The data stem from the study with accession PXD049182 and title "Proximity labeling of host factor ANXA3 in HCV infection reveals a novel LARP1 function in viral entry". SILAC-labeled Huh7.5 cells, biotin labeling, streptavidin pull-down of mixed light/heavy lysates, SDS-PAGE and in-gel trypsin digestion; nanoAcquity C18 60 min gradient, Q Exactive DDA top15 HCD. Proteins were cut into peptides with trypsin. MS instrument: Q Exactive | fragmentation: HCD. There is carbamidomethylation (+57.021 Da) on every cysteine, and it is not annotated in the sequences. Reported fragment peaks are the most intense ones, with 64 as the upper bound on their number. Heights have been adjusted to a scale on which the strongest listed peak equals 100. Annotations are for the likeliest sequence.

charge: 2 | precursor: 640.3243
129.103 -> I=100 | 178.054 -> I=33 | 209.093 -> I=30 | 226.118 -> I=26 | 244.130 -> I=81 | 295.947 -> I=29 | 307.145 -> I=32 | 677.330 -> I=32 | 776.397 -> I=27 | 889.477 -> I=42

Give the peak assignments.
307.15 y2 +CK | 677.33 y5 +IEQ | 776.40 y6 +V | 889.48 y7 +L | 244.13 b2 +DK | 129.10 y1-H2O | 226.12 b2-H2O

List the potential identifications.
DKM[+15.9949]LVIEQCK (secure, 99%)